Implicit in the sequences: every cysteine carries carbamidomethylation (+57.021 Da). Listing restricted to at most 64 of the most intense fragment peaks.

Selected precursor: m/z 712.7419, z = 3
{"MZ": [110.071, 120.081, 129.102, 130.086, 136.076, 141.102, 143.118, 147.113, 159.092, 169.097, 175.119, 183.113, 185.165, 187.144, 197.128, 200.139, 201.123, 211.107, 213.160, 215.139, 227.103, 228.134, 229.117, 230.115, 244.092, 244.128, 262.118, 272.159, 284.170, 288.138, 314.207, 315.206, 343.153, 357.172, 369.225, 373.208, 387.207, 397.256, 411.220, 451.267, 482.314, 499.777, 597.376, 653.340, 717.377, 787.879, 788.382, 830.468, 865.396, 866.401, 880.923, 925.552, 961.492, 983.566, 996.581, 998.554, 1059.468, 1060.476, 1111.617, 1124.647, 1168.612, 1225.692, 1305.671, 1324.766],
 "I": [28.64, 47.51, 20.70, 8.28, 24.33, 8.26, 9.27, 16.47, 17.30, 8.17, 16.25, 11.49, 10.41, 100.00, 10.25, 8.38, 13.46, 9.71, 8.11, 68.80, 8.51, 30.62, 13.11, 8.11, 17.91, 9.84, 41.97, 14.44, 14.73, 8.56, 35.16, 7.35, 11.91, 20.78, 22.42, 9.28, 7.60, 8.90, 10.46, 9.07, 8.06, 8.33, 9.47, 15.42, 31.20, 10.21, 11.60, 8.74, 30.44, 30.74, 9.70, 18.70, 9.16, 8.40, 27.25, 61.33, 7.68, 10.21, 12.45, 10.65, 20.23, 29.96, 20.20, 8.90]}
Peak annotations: y(1) +K 147.11 | y(2) +H 284.17 | y(3) +I 397.26 | y(5) +SI 597.38 | y(8) +SLQ 925.55 | y(9) +A 996.58 | y(10) +Q 1124.65 | y(11) +T 1225.69 | y(12) +V 1324.77 | b(2) +IN 228.13 | b(3) +E 357.17 | y(1)-H2O 129.10 | y(1)-NH3 130.09 | b(2)-NH3 211.11 | b(6)-NH3 653.34 | a(2) 200.14 | int(TAA) 244.13 | int(AVT) 272.16 | int(SIIH) 451.27 | imm H 110.07
Best candidate: INEVLTAAVTQASLQSIIHK (99%)
Formula: C94H162N26O30
Calculated mass: 2135.1950 Da
Precursor error: +4.1 ppm
Share of listed intensity explained: 27%
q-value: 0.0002
Protein: WW domain-containing adapter protein with coiled-coil (Wac, Q924H7)
Organism: Mus musculus
Residues whose order the peaks leave open: I1-N2, V4-A8, S13-Q15, S16-I17
Likely also present: TLVLPALPLSSADK (2+, m/z 712.92): b(2) 215.14 | b(3) 314.21 | y(7) 717.38 | y(8) 830.47 | y(10) 998.55

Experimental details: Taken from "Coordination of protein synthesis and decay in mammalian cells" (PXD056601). Material from Mus musculus was analysed. Enzyme: trypsin. The measurements used Orbitrap Exploris 480 as the mass spectrometer and HCD for fragmentation.